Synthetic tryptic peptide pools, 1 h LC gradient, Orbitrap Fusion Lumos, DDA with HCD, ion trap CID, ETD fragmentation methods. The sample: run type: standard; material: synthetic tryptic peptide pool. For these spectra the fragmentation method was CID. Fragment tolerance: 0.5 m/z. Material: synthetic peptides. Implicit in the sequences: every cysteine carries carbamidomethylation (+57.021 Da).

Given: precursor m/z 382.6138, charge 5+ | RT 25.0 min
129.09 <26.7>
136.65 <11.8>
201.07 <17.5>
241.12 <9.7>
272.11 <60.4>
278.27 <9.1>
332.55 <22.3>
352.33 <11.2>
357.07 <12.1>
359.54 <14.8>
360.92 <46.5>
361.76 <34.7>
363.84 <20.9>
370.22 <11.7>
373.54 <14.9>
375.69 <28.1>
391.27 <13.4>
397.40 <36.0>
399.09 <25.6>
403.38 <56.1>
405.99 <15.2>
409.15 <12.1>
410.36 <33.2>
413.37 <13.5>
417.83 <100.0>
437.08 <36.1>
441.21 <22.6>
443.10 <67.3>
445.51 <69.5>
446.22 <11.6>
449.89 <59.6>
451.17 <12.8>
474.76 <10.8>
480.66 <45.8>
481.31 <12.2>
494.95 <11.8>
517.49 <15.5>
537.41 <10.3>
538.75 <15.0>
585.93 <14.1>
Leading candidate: LKDILHLAEHQTTHPR - very strong, 99%
Elemental formula: C84H137N27O24
Theoretical neutral mass: 1908.0330 Da
Matched intensity: 32%
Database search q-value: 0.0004
Order not shown by the fragments: L1-D3, A8-E9, Q11-T13, P15-R16
Annotation: 136.65 (y2++); 272.11 (y2); 357.07 (b3); 360.92 (b6++); 370.22 (y6++); 397.40 (y10+++); 409.15 (y3); 443.10 (y11+++); 480.66 (y12+++); 517.49 (b9++); 538.75 (y9++); 585.93 (b10++)